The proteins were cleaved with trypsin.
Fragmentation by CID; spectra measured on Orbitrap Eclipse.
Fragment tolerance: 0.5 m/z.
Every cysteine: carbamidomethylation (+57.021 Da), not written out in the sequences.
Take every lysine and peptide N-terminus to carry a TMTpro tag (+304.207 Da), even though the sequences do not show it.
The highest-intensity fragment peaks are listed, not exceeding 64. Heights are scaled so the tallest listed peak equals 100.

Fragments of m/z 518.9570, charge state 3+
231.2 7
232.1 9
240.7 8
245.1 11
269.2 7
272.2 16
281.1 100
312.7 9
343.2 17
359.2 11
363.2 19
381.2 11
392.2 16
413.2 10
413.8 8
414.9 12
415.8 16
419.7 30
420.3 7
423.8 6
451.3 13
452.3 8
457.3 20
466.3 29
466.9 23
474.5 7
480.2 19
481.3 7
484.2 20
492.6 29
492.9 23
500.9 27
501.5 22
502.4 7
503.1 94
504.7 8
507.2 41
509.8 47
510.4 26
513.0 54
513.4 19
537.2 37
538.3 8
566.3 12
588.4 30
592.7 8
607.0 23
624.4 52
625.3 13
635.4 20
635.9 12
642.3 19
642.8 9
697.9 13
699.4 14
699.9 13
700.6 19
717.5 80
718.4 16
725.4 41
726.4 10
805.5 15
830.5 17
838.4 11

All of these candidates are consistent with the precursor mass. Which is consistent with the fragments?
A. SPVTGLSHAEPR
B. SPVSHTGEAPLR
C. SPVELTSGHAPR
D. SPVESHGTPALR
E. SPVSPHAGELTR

The peptide is SPVELTSGHAPR (C). b and y ions matched in the spectrum: 5 for A, 5 for B, 19 for C, 7 for D and 3 for E.

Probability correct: 0.99
What each peak is: 240.7 = y4²⁺ | 269.2 = y5²⁺ | 272.2 = y2 | 312.7 = y6²⁺ | 343.2 = y3 | 363.2 = y7²⁺ | 392.2 = b1 | 419.7 = y8²⁺ | 466.3 = b6²⁺ | 480.2 = y4 | 481.3 = y4 isotope | 484.2 = y9²⁺ | 509.8 = b7²⁺ | 513.0 = parent-H2O³⁺ | 537.2 = y5 | 588.4 = b3 | 607.0 = b9²⁺ | 624.4 = y6 | 625.3 = y6 isotope | 642.3 = b10²⁺ | 699.4 = b4-H2O | 717.5 = b4 | 718.4 = b4 isotope | 725.4 = y7 | 726.4 = y7 isotope | 830.5 = b5 | 838.4 = y8